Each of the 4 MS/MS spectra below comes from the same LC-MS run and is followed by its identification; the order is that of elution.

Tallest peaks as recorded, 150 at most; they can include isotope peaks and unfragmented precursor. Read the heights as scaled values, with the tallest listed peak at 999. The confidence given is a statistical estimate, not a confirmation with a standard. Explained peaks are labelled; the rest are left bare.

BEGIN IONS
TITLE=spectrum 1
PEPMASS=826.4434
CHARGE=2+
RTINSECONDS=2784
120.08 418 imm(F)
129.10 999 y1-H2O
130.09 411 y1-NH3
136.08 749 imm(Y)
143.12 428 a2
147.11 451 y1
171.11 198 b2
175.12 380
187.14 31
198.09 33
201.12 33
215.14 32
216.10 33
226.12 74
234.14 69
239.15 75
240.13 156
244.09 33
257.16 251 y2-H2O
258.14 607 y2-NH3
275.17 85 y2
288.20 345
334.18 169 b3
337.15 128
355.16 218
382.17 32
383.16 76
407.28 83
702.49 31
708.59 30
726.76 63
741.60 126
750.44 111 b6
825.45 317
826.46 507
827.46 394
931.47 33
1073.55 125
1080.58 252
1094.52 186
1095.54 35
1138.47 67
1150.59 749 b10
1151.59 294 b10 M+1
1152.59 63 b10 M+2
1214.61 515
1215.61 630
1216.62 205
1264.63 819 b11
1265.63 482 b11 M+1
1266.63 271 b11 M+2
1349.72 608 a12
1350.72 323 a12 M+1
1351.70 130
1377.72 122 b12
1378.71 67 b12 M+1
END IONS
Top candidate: AVYFIRPTSDNIQK
Estimated confidence: 0.99
Modified residues: none
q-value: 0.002
Measured neutral mass: 1650.872 Da

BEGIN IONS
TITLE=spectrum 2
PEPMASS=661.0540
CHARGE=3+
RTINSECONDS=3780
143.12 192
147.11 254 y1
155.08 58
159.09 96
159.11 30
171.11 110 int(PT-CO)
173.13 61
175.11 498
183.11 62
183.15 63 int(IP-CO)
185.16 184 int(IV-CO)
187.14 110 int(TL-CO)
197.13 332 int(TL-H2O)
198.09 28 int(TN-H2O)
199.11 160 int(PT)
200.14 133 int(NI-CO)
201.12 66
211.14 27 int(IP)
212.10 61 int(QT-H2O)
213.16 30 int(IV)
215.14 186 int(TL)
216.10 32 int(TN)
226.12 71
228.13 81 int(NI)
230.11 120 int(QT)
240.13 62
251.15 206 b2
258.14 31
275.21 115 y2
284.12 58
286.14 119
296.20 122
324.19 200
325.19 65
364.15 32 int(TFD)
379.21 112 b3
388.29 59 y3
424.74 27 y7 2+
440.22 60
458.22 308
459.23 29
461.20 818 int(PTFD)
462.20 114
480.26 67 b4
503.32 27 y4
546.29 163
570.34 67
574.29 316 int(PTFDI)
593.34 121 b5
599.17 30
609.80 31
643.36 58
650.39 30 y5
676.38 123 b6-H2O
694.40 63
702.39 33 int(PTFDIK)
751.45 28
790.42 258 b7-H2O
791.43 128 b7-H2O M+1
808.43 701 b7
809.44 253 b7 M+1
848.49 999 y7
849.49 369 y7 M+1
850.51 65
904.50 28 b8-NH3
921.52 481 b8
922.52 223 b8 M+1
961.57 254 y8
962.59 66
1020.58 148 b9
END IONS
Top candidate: LHQTLTNIVIPTFDIKK
Estimated confidence: 0.99
Modified residues: none
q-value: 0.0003
Measured neutral mass: 1980.140 Da

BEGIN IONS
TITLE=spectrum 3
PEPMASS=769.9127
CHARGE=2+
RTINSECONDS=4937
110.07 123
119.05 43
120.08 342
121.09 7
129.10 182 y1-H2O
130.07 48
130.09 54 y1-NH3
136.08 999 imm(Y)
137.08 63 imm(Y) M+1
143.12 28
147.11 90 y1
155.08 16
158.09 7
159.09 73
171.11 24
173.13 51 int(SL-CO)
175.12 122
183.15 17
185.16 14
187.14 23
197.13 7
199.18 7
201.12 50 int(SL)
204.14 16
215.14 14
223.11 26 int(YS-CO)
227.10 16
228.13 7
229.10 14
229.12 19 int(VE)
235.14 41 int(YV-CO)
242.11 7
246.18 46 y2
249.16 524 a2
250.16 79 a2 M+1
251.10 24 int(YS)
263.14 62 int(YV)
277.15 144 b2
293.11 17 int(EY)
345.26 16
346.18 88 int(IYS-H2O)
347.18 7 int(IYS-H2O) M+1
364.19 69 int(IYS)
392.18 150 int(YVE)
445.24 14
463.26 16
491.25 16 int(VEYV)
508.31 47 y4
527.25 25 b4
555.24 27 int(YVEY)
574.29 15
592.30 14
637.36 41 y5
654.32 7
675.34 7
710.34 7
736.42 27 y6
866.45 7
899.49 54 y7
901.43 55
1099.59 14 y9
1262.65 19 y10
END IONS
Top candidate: YIYSLYVEYVVK
Estimated confidence: 0.99
Modified residues: none
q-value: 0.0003
Measured neutral mass: 1537.811 Da

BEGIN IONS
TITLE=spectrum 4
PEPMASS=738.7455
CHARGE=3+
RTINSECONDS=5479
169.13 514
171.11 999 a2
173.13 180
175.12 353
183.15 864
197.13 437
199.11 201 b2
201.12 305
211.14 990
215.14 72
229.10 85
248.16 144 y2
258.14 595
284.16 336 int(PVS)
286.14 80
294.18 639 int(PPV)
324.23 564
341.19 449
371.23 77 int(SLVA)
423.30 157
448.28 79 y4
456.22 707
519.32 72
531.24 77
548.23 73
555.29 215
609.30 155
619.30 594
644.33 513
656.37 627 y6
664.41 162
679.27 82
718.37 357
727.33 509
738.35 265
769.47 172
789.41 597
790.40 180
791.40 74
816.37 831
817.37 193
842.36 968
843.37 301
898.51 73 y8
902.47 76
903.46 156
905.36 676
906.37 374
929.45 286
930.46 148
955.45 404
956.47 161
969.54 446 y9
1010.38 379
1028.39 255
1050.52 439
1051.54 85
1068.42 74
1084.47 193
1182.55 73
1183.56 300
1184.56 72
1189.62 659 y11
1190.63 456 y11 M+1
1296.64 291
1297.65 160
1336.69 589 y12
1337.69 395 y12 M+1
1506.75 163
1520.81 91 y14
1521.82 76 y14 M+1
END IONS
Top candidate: TPPVSLVALFGYAELHASITK
Estimated confidence: 0.99
Modified residues: none
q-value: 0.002
Measured neutral mass: 2213.215 Da

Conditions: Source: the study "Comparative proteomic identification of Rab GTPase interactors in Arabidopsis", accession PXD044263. This one is from Arabidopsis thaliana. Sample conditions: strain: Col-0; material: roots; treatment: naphthyl acetic acid; dose: 5 µM; time: 3 days after treatment (17 days growth); medium: 0.3x Murashige and Skoog, 1% sucrose, liquid; extract: anti-GFP co-immunoprecipitation of crosslinked microsomes. enzyme=trypsin. Data were collected on Q Exactive.